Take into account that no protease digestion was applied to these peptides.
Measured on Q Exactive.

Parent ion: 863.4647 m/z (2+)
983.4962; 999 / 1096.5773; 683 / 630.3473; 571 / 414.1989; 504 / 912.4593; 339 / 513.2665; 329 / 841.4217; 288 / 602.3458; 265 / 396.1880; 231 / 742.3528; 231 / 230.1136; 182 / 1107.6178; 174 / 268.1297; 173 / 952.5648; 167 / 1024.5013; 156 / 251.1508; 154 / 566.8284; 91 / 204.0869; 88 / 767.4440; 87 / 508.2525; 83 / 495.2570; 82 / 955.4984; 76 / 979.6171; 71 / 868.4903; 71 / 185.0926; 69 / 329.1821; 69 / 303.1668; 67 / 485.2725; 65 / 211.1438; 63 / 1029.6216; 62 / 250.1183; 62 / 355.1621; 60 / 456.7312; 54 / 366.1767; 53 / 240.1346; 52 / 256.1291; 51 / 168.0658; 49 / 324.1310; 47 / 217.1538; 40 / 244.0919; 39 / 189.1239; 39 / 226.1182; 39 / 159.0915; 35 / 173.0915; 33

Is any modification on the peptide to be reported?
No, there is none to report.

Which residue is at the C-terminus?
Valine, written V.

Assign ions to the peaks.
{"y2 +VV": 217.1538, "y6": 630.3473, "b2 +LH": 251.1508, "b5 +ADA": 508.2525, "b7 +SF": 742.3528, "b8 +V": 841.4217, "b9 +A": 912.4593, "b9^2": 456.7312, "b10 +A": 983.4962, "b11 +I": 1096.5773, "a10": 955.4984, "int PS": 185.0926, "int IP": 211.1438, "int TQ": 230.1136, "int HAD": 324.1310, "int TQV": 329.1821, "int PSTQ": 414.1989, "int PSTQV": 513.2665}

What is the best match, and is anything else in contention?
- LHADASFVAAIPSTQVV, probability 0.99

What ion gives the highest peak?
Ion b10 is the peak at m/z 983.4962: the first 10 residues (LHADASFVAA), charge 1+.